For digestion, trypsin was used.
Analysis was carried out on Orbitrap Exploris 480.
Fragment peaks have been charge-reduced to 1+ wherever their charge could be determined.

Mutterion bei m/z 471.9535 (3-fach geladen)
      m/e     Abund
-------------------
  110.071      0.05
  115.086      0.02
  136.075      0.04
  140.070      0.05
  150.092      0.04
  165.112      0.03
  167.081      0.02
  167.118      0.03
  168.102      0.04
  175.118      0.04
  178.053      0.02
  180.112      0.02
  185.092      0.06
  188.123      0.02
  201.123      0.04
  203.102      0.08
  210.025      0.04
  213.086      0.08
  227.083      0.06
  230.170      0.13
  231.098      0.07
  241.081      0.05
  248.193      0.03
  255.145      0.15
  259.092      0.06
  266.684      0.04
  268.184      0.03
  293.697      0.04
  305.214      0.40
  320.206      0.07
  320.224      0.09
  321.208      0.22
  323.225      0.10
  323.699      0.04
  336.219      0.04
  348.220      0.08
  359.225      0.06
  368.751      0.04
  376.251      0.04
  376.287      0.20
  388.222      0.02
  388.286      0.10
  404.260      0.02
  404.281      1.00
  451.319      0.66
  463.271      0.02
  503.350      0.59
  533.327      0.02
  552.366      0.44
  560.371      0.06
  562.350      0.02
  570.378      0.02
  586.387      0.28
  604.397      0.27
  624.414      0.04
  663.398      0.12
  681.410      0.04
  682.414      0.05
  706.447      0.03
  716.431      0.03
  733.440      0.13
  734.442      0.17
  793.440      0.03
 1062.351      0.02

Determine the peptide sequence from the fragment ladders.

The precursor's neutral mass is 1412.839 Da, given m/z 471.9535 and charge 3+.

y series from the C-terminal end, starting value H2O + H+ (19.018):
y1 451.319: +432.301 = K(+304.21)
y2 552.366: +101.047 = T
y3 681.410: +129.044 = E
From the last y ion to the whole peptide (MH+): 732.44 = a gap, not read here

The b series goes from the N-terminus, and its starting value is a proton (1.007):
b1 404.281: +403.274 = V with the terminal +304.21
b2 503.350: +99.069 = V
b3 604.397: +101.047 = T
b4 733.440: +129.043 = E
Gap between the last b ion and the whole peptide (MH+, less water): 662.40 = a gap, not read here

With a calculated mass of 1412.837 Da, [+304.2071]-VVTEETK[+304.2071] is the matched peptide.

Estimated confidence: very strong, 98%
Matched peaks: 201.123 [internal VT], 203.102 [internal TE-CO], 213.086 [internal TE-H2O], 231.098 [internal TE], 241.081 [internal EE-H2O], 259.092 [internal EE], 305.214 [cleaved tag], 376.287 [a1], 404.281 [b1], 451.319 [y1], 503.350 [b2], 552.366 [y2], 586.387 [b3-H2O], 604.397 [b3], 663.398 [y3-H2O], 681.410 [y3], 733.440 [b4]